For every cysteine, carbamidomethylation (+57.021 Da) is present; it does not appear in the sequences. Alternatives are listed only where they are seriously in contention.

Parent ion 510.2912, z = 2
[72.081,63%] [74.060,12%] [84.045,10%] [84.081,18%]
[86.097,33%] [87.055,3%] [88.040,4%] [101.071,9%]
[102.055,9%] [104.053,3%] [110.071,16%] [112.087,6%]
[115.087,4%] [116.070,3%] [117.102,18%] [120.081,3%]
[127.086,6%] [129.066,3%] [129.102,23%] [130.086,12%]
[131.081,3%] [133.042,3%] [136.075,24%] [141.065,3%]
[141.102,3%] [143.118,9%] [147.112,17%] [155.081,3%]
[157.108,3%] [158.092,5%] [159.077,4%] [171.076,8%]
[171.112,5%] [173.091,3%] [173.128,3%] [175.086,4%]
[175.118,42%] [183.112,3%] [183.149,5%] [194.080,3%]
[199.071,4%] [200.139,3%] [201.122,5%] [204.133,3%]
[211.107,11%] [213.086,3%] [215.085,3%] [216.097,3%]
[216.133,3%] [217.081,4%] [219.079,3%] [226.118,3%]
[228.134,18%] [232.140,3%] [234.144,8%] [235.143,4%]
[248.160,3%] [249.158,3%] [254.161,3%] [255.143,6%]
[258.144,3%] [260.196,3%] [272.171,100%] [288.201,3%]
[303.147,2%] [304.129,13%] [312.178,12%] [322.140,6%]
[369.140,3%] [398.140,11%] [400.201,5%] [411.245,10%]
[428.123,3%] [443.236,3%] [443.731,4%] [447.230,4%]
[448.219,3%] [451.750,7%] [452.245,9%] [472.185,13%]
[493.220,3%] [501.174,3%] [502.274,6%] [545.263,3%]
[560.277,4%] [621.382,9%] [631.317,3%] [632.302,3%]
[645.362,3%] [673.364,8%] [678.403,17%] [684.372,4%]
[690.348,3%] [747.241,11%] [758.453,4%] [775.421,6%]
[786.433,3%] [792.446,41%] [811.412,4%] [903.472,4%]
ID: VQNGPIVHR (confident)
Modifications: none; Theoretical neutral mass: 1018.5672 Da; Error: +0.6 ppm; Protein's organism: Mus musculus; Precursor neutral mass: 1018.568 Da; Residues the ladder does not order: V1-Q2, P5-I6
Interpreted peaks: 72.081 is immonium V, 175.118 is y1, 792.446 is y7, 86.097 is immonium L/I, 228.134 is b2, 678.403 is y6, 110.071 is immonium H, 312.178 is y2, 211.107 is b2-NH3, 84.045 is immonium Q-NH3, 411.245 is y3, 621.382 is y5, 101.071 is immonium Q, 452.245 is y8-NH3++, 112.087 is immonium R-NH3, 775.421 is y7-NH3, 158.092 is y1-NH3, 903.472 is y8-NH3, 87.055 is immonium N, 157.108 is y1-H2O, 200.139 is a2

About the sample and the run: The sample comes from Mus musculus. The sample: genotype: wild type. Digestion protease: trypsin. Instrument and fragmentation method: Q Exactive Plus, HCD.